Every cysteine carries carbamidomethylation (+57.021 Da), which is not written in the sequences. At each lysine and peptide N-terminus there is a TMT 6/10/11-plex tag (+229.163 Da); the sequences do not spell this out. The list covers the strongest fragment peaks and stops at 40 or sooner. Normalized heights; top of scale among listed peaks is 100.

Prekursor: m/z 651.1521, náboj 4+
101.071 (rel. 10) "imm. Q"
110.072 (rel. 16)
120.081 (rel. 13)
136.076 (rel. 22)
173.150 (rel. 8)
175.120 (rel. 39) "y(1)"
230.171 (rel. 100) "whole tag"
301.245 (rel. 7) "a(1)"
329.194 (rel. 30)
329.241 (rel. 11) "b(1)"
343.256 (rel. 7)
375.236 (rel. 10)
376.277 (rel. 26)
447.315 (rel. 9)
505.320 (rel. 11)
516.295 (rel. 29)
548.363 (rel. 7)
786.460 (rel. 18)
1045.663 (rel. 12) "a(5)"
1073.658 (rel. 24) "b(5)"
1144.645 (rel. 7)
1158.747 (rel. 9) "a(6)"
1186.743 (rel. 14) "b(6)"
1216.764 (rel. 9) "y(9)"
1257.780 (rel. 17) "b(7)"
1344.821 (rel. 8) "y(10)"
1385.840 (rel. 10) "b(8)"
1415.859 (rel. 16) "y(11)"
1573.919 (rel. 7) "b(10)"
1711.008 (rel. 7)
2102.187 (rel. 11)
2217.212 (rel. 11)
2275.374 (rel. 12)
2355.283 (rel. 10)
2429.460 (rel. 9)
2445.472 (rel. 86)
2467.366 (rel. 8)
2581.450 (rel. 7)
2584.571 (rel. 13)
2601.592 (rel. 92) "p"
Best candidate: VIKNCIAQTSAVVKNLR
Estimated confidence: 90%
PTMs: only the fixed ones
Calculated monoisotopic mass: 2600.5768 Da
Precursor error: +0.9 ppm
Cleavages seen: 7 of 16
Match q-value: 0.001
Protein: Protein MIX23 (MIX23, Q4VC31)
Protein's organism: Homo sapiens
Neutral mass: 2600.579 Da
Stretches of unproven order: I2-C5, T9-S10, A11-L16

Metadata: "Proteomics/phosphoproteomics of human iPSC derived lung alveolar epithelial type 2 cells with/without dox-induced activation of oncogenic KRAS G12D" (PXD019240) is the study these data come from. The material is from Homo sapiens. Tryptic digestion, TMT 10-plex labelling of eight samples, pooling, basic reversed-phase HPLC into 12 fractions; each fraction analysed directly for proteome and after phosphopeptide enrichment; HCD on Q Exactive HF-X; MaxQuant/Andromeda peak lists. Conditions of this sample: strain: iPSC line with NKX2-1 GFP and SFTPC tdTomato reporters; material: iPSC-derived alveolar epithelial type 2 cells; genotype: doxycycline-inducible KRAS G12D in AAVS1; extract: whole proteome; tmt mix: doxycycline vs vehicle. Proteolysis was carried out with trypsin. What were the spectra measured on? Q Exactive HF-X. Peaks come from MaxQuant's processed lists, in which most multiply charged fragments are given as 1+.